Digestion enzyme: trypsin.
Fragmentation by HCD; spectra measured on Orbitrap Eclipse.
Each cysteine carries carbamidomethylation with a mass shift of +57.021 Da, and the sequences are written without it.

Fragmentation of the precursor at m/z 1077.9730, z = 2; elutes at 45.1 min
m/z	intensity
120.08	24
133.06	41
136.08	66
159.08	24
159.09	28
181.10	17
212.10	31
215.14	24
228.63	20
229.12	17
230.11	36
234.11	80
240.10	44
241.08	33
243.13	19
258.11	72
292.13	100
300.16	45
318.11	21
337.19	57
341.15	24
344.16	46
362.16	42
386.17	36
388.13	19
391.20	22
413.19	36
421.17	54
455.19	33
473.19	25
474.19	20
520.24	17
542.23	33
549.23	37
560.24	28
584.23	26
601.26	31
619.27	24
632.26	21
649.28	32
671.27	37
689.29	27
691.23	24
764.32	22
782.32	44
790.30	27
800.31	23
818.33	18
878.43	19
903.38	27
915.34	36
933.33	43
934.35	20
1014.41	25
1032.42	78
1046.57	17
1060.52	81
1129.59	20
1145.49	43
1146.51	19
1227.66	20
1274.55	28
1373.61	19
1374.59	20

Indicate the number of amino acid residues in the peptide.
Length: 19 residues.

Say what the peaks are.
y2 +GG 133.06
y3 +T 234.11
y4 +Q 362.16
y6 +QE 619.27
y7 +Y 782.32
b2 +EL 243.13
b3 +G 300.16
b5 +ME 560.24
b6 +E 689.29
b7 +E 818.33
b8 +D 933.33
b9 +V 1032.42
b10 +I 1145.49
b11 +E 1274.55
b12 +V 1373.61
y4-H2O 344.16
y5-H2O 473.19
y5-NH3 474.19
y6-H2O 601.26
y7-H2O 764.32
b4-H2O 413.19
b5-H2O 542.23
b6-H2O 671.27
b7-H2O 800.31
b8-H2O 915.34
b9-H2O 1014.41
a2 215.14
int TG 159.08
int QT-H2O 212.10
int EV 229.12
int QT 230.11
int QE-H2O 240.10
int QE 258.11
int YQ 292.13
int GME 318.11
int QEQ 386.17
int EEE 388.13
int VYQ 391.20
int YQE 421.17
int EVYQ 520.24
int YQEQ 549.23
imm Y 136.08

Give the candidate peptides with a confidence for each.
ELGMEEEDVIEVYQEQTGG
Probability: 99%
Competing matches: n/a

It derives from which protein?
Small ubiquitin-related modifier 1 (SUMO1, P63165), residues 79 to 97.

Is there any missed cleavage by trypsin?
The peptide contains none.

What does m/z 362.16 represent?
The ion observed at m/z 362.16 is y4. It represents the last 4 residues (QTGG), charge 1+.